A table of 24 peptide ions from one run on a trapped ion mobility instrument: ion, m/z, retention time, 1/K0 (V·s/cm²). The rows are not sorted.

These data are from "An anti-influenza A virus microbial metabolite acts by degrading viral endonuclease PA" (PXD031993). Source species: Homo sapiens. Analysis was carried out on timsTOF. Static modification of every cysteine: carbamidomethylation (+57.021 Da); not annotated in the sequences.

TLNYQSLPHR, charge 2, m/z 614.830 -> 1/K0 0.944, RT 22.1 min
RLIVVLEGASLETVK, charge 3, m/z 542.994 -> 1/K0 0.878, RT 55.6 min
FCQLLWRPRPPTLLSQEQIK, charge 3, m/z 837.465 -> 1/K0 1.008, RT 58.2 min
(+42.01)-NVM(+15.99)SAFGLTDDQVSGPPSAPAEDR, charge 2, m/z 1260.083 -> 1/K0 1.274, RT 39.2 min
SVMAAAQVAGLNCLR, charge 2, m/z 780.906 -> 1/K0 1.111, RT 52.7 min
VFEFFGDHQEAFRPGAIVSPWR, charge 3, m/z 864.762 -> 1/K0 1.019, RT 73.0 min
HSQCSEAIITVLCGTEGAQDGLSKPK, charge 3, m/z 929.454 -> 1/K0 1.174, RT 49.4 min
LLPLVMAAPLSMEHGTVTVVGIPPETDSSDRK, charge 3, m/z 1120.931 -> 1/K0 1.190, RT 79.8 min
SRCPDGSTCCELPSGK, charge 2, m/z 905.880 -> 1/K0 1.083, RT 10.6 min
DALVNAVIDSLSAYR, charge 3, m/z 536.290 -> 1/K0 0.853, RT 66.5 min
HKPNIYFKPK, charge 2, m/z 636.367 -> 1/K0 0.992, RT 8.9 min
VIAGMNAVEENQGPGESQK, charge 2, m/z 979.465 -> 1/K0 1.144, RT 28.3 min
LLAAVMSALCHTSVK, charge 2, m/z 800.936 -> 1/K0 1.130, RT 60.2 min
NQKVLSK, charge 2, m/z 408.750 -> 1/K0 0.775, RT 45.6 min
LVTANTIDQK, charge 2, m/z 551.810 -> 1/K0 0.895, RT 17.0 min
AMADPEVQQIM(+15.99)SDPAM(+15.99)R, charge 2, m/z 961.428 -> 1/K0 1.139, RT 31.6 min
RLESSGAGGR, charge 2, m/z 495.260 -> 1/K0 0.847, RT 4.4 min
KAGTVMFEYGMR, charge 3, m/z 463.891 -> 1/K0 0.771, RT 35.4 min
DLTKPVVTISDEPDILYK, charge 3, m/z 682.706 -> 1/K0 0.897, RT 61.0 min
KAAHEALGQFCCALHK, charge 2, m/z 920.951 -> 1/K0 1.134, RT 21.0 min
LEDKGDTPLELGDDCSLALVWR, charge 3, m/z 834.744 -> 1/K0 0.974, RT 74.2 min
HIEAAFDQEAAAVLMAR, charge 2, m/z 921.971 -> 1/K0 1.164, RT 62.0 min
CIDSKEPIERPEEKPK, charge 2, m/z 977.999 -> 1/K0 1.102, RT 8.6 min
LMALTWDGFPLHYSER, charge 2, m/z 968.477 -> 1/K0 1.239, RT 75.0 min